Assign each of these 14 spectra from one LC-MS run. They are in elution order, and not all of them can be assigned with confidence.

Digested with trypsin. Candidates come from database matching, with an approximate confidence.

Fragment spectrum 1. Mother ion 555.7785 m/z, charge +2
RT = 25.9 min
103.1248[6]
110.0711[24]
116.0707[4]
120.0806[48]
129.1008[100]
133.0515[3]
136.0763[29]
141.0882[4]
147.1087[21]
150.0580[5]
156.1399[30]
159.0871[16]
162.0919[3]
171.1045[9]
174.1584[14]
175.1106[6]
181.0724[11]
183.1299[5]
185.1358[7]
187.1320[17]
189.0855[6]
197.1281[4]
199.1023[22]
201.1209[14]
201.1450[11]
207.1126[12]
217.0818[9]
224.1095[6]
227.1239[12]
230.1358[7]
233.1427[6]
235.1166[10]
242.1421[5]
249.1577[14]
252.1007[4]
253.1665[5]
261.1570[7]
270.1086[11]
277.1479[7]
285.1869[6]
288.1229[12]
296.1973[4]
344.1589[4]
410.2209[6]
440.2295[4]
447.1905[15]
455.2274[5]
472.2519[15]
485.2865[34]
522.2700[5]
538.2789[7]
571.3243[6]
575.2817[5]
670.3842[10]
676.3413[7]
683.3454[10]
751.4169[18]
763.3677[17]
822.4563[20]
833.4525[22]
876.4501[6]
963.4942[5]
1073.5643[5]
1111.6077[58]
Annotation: immonium F 120.0806 | y1 150.0580 | a2 207.1126 | y4 447.1905 | b9-H2O²⁺ 472.2519 | y5 575.2817 | y6 676.3413 | y7 763.3677 | y8 876.4501 | y9 963.4942
Peptide matches:
1. FSISTKPEAM	0.95
Precursor error: -0.2 ppm | Bonds covered: 7 of 9 | Observed mass: 1109.542 Da

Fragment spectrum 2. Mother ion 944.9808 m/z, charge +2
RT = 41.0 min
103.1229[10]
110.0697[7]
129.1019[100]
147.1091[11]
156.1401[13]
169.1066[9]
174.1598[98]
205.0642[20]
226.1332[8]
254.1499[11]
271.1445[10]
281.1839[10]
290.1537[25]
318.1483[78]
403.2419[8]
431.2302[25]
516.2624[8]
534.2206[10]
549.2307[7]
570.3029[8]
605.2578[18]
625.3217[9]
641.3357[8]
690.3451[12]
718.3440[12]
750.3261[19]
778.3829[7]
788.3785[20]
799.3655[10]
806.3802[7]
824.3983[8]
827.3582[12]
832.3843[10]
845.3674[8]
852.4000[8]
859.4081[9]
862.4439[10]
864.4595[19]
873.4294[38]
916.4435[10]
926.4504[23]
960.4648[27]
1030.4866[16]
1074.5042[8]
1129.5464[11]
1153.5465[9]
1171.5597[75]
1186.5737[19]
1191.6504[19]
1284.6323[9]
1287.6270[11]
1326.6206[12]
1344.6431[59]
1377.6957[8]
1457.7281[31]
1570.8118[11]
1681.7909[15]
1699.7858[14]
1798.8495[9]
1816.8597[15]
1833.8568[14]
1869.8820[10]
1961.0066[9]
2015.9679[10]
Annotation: y1-H2O 129.1019 | b2 205.0642 | b3-CH4SO 254.1499 | a3 290.1537 | b3 318.1483 | b4 431.2302 | y5 625.3217 | y6 788.3785 | y7 859.4081 | y17-NH3²⁺ 862.4439 | y8 916.4435 | y9 1030.4866 | y10 1129.5464 | y11 1186.5737 | y12 1287.6270 | y13-H2O 1326.6206 | y13 1344.6431 | y14 1457.7281 | y15 1570.8118
Peptide matches:
1. M(+15.99)GIIIGTGVNGAYYESVK picked at isotope +1	0.99
Bonds covered: 12 of 17 | Observed mass: 1887.947 Da (M+1 peak)

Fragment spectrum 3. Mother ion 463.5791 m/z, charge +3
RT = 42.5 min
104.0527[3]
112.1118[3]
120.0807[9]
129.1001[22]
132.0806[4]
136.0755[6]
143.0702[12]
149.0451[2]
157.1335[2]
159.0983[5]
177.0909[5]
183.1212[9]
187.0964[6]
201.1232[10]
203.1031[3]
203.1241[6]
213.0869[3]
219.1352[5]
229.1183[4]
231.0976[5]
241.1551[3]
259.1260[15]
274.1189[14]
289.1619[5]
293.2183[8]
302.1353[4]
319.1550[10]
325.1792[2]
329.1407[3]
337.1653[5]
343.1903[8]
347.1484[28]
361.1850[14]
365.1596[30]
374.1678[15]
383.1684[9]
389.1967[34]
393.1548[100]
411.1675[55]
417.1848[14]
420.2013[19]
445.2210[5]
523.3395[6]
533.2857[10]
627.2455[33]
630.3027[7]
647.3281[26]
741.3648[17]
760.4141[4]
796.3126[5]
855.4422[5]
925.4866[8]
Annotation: immonium M 104.0527 | a2 201.1232 | b2 229.1183 | y2 289.1619 | y3 420.2013 | y4 533.2857 | y5-NH3 630.3027 | y5 647.3281 | y6 760.4141
Peptide matches:
1. EVVTEAINIMNR	0.90
Precursor error: +1.8 ppm | Bonds covered: 6 of 11 | Observed mass: 1387.715 Da

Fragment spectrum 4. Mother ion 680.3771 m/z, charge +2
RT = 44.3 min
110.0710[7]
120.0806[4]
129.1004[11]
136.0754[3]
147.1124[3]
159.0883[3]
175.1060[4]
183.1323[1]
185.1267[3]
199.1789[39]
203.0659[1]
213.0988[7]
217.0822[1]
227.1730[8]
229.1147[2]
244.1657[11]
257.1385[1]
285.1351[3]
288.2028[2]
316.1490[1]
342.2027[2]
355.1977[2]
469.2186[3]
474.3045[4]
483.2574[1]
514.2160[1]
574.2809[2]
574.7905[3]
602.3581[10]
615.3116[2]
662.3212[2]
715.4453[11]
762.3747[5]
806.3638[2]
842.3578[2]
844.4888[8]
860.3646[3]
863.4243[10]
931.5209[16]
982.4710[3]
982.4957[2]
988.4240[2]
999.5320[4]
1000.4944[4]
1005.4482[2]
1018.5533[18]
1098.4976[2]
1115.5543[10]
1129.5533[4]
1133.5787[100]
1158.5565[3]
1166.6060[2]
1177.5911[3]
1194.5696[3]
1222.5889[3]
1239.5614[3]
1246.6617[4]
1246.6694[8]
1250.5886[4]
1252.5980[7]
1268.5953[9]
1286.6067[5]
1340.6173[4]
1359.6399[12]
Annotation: a2 199.1789 | internal N(+0.98)S 203.0659 | internal SE 217.0822 | b2 227.1730 | y2 288.2028 | internal IN(+0.98)S 316.1490 | b3 342.2027 | y4 474.3045 | y5 602.3581 | y6 715.4453 | y7 844.4888 | y8 931.5209 | y9 1018.5533 | y10 1133.5787 | y11 1246.6617
Peptide matches:
1. IIN(+0.98)SSEIQSVLR	0.99
Precursor error: -0.7 ppm | Bonds covered: 9 of 11 | Observed mass: 1358.740 Da

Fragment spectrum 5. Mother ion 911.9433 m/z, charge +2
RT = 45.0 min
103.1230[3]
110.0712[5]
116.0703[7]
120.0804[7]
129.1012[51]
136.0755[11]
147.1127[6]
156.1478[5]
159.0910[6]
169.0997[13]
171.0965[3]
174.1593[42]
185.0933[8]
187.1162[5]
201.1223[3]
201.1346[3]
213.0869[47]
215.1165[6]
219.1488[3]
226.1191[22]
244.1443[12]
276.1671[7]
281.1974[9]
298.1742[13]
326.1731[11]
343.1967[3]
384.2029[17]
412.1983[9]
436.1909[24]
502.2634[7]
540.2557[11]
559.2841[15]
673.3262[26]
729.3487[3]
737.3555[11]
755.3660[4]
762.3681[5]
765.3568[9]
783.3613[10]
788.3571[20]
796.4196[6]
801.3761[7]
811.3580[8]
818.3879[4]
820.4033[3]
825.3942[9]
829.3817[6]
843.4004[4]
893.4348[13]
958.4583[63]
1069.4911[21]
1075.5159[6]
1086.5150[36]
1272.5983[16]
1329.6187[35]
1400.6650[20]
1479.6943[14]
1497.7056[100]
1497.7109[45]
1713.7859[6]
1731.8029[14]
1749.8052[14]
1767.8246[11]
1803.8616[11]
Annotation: immonium W 159.0910 | a2 185.0933 | b2 213.0869 | internal PAG 226.1191 | y2 276.1671 | a3 298.1742 | b3 326.1731 | internal PAGW 412.1983 | y4 502.2634 | internal PAGWQ 540.2557 | y5 559.2841 | y6 673.3262 | b7 737.3555 | y7 788.3571 | y9 958.4583 | y10-NH3 1069.4911 | y10 1086.5150 | y11 1272.5983 | y12 1329.6187 | y13 1400.6650 | y14-H2O 1479.6943 | y14 1497.7056
Peptide matches:
1. (+26.02)-EGIPAGWQGLDNGPETR	0.90
Precursor error: +4.1 ppm | Bonds covered: 12 of 16 | Observed mass: 1821.872 Da

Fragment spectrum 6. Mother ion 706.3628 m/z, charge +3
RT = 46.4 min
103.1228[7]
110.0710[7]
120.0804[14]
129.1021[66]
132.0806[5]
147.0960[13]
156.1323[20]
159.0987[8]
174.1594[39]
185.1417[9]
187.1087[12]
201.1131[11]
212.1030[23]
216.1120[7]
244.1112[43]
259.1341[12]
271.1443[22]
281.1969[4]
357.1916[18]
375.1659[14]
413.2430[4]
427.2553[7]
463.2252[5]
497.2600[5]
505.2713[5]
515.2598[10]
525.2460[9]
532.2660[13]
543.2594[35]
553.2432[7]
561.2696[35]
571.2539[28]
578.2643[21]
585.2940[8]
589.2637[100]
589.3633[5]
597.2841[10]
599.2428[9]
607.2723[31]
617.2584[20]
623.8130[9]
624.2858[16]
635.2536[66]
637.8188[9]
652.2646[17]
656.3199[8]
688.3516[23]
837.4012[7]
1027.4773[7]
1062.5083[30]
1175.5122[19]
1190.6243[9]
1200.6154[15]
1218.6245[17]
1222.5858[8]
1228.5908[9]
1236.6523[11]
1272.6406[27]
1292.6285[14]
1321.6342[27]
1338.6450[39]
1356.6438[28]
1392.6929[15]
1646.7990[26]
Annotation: y1-H2O 129.1021 | y3-NH3²⁺ 187.1087 | a2 216.1120 | b2 244.1112 | y5-NH3²⁺ 259.1341 | b3 357.1916 | y8 837.4012 | y10 1062.5083 | y12 1272.6406 | y15 1646.7990
Peptide matches:
1. GWIIPNYPLPQSTDGSDKK picked at isotope +1	0.75
Observed mass: 2116.067 Da (M+1 peak)

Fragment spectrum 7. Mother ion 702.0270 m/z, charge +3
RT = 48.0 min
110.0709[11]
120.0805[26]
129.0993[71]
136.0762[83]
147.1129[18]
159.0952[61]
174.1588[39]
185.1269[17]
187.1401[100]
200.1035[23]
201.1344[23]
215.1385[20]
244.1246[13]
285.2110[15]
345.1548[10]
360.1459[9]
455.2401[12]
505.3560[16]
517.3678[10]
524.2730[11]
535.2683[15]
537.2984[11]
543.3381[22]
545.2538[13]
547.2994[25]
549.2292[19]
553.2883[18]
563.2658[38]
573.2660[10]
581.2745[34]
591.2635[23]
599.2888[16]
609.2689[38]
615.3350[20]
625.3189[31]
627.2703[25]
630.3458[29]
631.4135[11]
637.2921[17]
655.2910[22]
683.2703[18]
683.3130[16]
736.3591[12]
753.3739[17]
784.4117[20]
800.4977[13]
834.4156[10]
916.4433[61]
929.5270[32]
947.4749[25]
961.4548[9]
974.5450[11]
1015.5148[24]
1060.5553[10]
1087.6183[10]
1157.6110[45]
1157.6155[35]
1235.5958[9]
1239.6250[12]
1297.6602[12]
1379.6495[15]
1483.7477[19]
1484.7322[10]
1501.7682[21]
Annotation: immonium F 120.0805 | immonium Y 136.0762 | y1 147.1129 | b2 200.1035 | y4 524.2730 | b6-NH3 537.2984 | y9-NH3²⁺ 581.2745 | y5 625.3189 | y6-NH3 736.3591 | y6 753.3739 | y7 916.4433 | y8 1015.5148 | y10 1235.5958 | y12 1379.6495
Peptide matches:
1. AQALAVAVGSGYVYQTTFEK picked at isotope +1	0.85
Bonds covered: 9 of 19 | Observed mass: 2103.059 Da (M+1 peak)

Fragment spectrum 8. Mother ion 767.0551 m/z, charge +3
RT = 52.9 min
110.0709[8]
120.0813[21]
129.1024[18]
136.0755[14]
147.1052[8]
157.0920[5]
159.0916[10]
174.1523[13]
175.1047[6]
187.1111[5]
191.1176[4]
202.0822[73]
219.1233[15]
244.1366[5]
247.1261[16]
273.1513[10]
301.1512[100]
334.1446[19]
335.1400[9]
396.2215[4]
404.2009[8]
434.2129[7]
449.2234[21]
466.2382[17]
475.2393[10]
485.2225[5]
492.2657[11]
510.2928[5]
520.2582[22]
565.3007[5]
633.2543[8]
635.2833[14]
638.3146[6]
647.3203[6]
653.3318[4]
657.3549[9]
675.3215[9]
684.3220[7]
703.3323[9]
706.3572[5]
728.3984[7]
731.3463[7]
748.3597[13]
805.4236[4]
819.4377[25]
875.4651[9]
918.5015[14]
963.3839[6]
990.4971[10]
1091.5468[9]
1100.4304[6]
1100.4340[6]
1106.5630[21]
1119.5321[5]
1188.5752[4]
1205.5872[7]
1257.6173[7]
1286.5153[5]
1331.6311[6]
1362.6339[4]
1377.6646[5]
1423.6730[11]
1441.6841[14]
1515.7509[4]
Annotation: immonium H 110.0709 | immonium F 120.0813 | y1-H2O 129.1024 | immonium Y 136.0755 | y4 510.2928 | y5 657.3549 | b14-NH3²⁺ 703.3323 | b7 706.3572 | y6 728.3984 | y13-NH3²⁺ 731.3463 | b8 819.4377 | y7 875.4651 | b9 918.5015 | y8 990.4971 | y9 1091.5468 | y10-NH3 1188.5752 | y10 1205.5872 | y12-NH3 1362.6339
Peptide matches:
1. LPAHN(+0.98)TAIVSSNTDFAFSLYK picked at isotope +2	0.90
Bonds covered: 10 of 20 | Observed mass: 2298.143 Da (M+2 peak)

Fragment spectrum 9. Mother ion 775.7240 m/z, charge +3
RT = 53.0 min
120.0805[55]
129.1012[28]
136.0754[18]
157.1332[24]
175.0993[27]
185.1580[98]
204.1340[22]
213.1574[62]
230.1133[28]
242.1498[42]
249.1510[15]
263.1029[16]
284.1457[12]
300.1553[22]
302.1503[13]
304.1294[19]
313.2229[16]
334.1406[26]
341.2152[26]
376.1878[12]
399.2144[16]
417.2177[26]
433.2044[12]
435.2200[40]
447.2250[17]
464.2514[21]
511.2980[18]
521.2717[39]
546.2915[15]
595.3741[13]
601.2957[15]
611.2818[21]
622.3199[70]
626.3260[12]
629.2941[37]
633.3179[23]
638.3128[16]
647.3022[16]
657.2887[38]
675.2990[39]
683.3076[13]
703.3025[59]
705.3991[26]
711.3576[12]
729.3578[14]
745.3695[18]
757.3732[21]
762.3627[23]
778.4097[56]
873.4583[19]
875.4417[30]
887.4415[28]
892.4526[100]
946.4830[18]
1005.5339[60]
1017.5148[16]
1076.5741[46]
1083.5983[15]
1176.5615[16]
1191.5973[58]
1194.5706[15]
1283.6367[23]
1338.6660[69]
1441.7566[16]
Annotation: y1-H2O 129.1012 | a2 157.1332 | y2 204.1340 | b3 300.1553 | y4 433.2044 | b8²⁺ 447.2250 | y5 546.2915 | y6 633.3179 | y7 762.3627 | y8 875.4417 | y9 946.4830 | y10 1017.5148 | b11-H2O 1176.5615 | b11 1194.5706
Peptide matches:
1. LADLVDEHAETLAAIESLDNGK picked at isotope +1	0.90
Bonds covered: 11 of 21 | Observed mass: 2324.150 Da (M+1 peak)

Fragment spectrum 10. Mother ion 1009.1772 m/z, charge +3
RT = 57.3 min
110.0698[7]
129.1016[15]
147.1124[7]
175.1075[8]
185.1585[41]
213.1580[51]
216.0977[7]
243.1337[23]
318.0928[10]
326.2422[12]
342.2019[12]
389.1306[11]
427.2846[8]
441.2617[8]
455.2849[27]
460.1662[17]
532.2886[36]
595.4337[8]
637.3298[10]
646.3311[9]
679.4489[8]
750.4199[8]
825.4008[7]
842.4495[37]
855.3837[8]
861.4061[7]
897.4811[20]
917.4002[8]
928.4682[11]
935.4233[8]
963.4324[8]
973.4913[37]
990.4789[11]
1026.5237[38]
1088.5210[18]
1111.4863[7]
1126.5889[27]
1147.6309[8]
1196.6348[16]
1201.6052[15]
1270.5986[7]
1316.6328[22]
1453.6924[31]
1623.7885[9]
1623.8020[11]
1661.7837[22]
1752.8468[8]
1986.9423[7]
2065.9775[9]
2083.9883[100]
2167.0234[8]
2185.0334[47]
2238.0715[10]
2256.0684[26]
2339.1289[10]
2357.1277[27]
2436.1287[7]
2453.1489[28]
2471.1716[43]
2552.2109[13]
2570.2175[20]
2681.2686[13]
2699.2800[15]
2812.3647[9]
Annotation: immonium H 110.0698 | b2 213.1580 | internal NT 216.0977 | internal IE 243.1337 | b3 326.2422 | internal IEV 342.2019 | b4 455.2849 | y4 532.2886 | y5 646.3311 | y7 842.4495 | y8 973.4913 | b19²⁺ 1026.5237 | y9 1088.5210 | y10 1201.6052 | y11 1316.6328 | y12 1453.6924 | y14 1623.7885 | y15 1752.8468 | y17 1986.9423 | y18-H2O 2065.9775 | y18 2083.9883 | y19-H2O 2167.0234 | y19 2185.0334 | y20-H2O 2238.0715 | y20 2256.0684 | y21-H2O 2339.1289 | y21 2357.1277 | y22-H2O 2453.1489 | y22 2471.1716 | y23-H2O 2552.2109 | y23 2570.2175 | y24-H2O 2681.2686 | y24 2699.2800 | y25 2812.3647
Peptide matches:
1. VIIEVNTATPSFEGLHDIDMPVNPPYR picked at isotope +1	0.99
Bonds covered: 19 of 26 | Observed mass: 3024.510 Da (M+1 peak)

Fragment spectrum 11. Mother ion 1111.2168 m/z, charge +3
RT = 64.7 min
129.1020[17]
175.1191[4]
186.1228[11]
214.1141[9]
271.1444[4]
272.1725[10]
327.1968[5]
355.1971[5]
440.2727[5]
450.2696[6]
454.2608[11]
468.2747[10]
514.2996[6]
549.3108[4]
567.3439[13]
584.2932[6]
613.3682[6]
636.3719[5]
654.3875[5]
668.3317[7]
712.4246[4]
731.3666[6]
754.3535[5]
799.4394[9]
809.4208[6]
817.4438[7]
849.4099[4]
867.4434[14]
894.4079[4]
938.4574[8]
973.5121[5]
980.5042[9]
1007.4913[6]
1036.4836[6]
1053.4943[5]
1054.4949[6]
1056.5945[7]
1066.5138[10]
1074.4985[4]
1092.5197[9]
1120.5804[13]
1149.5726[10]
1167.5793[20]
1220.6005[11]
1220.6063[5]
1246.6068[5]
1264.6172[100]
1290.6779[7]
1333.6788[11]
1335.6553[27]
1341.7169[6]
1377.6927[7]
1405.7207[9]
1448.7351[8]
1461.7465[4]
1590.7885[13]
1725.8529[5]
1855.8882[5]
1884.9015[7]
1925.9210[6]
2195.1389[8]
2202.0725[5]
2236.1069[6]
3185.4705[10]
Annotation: y1 175.1191 | y2 272.1725 | internal PVSA 355.1971 | y4 514.2996 | b6 584.2932 | y5 613.3682 | y6 712.4246 | y8 973.5121 | b10-H2O 1036.4836 | b10 1054.4949 | y9 1120.5804 | b11-H2O 1149.5726 | b11 1167.5793 | b12-H2O 1246.6068 | b12 1264.6172 | y11 1290.6779 | y12-CH4SO 1341.7169 | b13 1377.6927 | y12 1405.7207 | b17 1855.8882
Peptide matches:
1. DGKPVSAFHDIPLYADEAN(+0.98)GIFNM(+15.99)VVEIPR	0.95
Precursor error: +1.6 ppm | Bonds covered: 15 of 29 | Observed mass: 3330.629 Da

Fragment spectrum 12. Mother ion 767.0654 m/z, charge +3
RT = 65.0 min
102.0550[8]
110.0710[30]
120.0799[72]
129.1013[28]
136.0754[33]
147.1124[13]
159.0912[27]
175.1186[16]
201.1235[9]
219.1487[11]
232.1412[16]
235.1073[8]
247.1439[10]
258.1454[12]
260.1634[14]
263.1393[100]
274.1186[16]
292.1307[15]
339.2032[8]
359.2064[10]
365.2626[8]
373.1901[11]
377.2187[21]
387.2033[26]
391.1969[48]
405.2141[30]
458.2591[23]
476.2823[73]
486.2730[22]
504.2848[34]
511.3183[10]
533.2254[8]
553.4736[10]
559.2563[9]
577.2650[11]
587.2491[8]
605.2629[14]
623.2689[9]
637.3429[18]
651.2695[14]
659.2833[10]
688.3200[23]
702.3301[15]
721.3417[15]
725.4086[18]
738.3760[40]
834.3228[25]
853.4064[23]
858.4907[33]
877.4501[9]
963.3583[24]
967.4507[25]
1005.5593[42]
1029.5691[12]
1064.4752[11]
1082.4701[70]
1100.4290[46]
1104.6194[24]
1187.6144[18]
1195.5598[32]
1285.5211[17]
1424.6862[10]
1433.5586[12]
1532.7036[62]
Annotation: immonium E 102.0550 | immonium F 120.0799 | immonium Y 136.0754 | immonium W 159.0912 | y1 175.1186 | y9-NH3²⁺ 533.2254 | y12²⁺ 721.3417 | y6 738.3760 | y7 853.4064 | b7 858.4907 | y8 967.4507 | b8 1005.5593 | y9-H2O 1064.4752 | y9 1082.4701 | b9 1104.6194 | y10 1195.5598 | y12-NH3 1424.6862
Peptide matches:
1. WGLKPYLFVLN(+0.98)NDGYTIER	0.85
Precursor error: +2.6 ppm | Bonds covered: 8 of 18 | Observed mass: 2298.174 Da

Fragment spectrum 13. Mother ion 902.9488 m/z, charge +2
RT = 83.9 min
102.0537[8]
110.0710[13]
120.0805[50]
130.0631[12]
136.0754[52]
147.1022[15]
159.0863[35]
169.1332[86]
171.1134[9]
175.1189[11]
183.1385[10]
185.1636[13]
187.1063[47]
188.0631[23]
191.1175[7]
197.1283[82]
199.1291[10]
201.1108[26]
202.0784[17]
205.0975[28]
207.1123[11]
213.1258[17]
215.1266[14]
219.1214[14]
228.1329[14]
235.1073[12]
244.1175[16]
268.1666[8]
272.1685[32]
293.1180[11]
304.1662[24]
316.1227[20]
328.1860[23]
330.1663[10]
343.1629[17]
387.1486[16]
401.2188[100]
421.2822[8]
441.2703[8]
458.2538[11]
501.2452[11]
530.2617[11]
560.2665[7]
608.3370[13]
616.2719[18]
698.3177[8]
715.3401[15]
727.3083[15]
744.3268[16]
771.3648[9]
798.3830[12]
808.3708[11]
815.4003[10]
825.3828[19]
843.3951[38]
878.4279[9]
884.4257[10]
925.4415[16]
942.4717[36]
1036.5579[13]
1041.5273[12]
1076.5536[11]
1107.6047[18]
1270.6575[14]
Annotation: immonium E 102.0537 | immonium Y 136.0754 | y1 205.0975 | b2 228.1329 | y2 304.1662 | b3 343.1629 | y3 401.2188 | internal WTNV 501.2452 | y4 530.2617 | b6-NH3 727.3083 | b6 744.3268 | a7 815.4003 | b7-H2O 825.3828 | b7 843.3951 | b8-NH3 925.4415 | b8 942.4717 | b9 1041.5273
Peptide matches:
1. VQDWTNVVVAYEPVW	0.99
Precursor error: -0.1 ppm | Bonds covered: 10 of 14 | Observed mass: 1803.883 Da

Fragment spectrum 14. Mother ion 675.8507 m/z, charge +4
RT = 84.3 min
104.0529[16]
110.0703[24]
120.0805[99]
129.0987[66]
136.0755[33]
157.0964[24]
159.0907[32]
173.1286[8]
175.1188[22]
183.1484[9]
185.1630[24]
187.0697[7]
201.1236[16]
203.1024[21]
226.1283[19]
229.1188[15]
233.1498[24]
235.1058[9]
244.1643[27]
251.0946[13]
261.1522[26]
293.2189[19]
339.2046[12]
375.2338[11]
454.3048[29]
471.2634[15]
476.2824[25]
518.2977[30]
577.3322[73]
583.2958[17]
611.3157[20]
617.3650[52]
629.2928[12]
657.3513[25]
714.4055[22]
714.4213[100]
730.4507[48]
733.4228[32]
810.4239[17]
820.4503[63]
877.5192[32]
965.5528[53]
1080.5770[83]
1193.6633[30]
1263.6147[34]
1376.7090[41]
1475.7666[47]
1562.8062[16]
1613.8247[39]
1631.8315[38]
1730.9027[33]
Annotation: immonium M 104.0529 | immonium H 110.0703 | immonium Y 136.0755 | y1 175.1188 | a2 183.1484 | b3 339.2046 | y3 375.2338 | y4 476.2824 | y5 577.3322 | y7 733.4228 | y8 820.4503 | b11 1263.6147 | b12 1376.7090 | b13 1475.7666 | b14 1562.8062 | b15-H2O 1631.8315 | b16-H2O 1730.9027
Peptide matches:
1. LPQPDYANLNHLVSSVMSGVTTSLR picked at isotope +1	0.90
Bonds covered: 11 of 24 | Observed mass: 2699.374 Da (M+1 peak)